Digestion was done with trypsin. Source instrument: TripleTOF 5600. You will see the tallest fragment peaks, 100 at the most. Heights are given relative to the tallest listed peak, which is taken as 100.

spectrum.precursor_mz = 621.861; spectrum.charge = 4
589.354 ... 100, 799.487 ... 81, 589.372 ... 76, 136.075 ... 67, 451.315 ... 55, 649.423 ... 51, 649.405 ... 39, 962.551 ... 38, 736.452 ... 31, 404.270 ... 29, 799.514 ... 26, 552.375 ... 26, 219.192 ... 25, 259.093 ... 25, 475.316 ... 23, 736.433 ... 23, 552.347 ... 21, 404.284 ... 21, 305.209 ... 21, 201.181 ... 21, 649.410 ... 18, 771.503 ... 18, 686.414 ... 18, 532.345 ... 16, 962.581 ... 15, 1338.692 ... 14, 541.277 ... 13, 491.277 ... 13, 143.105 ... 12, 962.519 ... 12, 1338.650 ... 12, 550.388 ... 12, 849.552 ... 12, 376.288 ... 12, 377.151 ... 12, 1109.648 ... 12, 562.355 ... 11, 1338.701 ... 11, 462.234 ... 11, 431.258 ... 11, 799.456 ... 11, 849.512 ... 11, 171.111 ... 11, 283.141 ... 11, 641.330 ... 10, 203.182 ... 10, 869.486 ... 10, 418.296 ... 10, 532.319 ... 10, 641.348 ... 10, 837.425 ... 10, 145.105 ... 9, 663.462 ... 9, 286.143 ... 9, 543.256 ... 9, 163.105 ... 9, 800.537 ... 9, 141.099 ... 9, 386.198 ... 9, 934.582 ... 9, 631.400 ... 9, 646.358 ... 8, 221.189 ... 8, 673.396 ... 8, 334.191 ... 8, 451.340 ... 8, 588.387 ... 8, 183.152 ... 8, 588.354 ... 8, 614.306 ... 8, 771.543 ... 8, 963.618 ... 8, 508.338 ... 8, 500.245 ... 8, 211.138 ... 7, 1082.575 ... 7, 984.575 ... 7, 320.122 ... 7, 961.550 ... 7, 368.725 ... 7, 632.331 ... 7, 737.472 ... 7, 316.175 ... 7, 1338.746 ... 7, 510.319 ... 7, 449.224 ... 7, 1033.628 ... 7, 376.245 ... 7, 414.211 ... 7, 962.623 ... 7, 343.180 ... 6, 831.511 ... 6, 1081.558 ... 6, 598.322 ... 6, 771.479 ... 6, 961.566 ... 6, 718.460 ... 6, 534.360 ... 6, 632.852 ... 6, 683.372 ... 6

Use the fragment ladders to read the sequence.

Charge 4+ and m/z 621.861 put the neutral mass of the precursor at 2483.415 Da.

The y ladder begins at 19.018 (water plus a proton) and is read from the C-terminus:
y1 451.315: +432.297 = K(+304.21)
y2 552.375: +101.060 = T
y3 649.423: +97.048 = P
y4 736.452: +87.029 = S
y5 849.552: +113.100 = L/I
y6 962.623: +113.071 = L/I
Interval from the last y ion to the full peptide (MH+): 1521.80 = a gap, left open

In the b series, reading runs from the N-terminus and begins at a proton (1.007):
b1 404.284: +403.277 = V with the terminal +304.21
b2 475.316: +71.032 = A
b3 532.345: +57.029 = G
b4 589.354: +57.009 = G
b5 686.414: +97.060 = P
b6 799.487: +113.073 = L/I
b7 962.551: +163.064 = Y
b? 1338.701: +376.150 = a gap, left open

Between the cleavages of b 1338.701 and y 962.623, by the precursor mass: 184.11 = a mass that would fit A + L/I

Result: (itraq8)-VAGGPLY[376.150][184.11]LLSPTK(itraq8), incomplete where a mass is shown. Each L may be isoleucine.

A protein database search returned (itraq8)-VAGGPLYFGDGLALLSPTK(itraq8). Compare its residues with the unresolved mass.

376.150 = FGDG (calculated 376.138)
184.11 = LA (calculated 184.121)
Total: 2483.425 Da calculated, 2483.415 Da from the precursor.

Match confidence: 99%
Assigned peaks: y1 at 451.32, y2 at 552.38, y3 at 649.42, y4 at 736.45, y4^2 at 368.73, y5 at 849.55, y6 at 962.62, b1 at 404.28, b2 at 475.32, b3 at 532.35, b4 at 589.35, b5 at 686.41, b6 at 799.49, b7 at 962.55, b8 at 1109.65, b11 at 1338.70, y2-H2O at 534.36, y3-H2O at 631.40, y5-H2O at 831.51, a1 at 376.29, a6 at 771.50, int AGGP at 283.14, int DGL at 286.14, int FGD at 320.12, Imm-Y at 136.08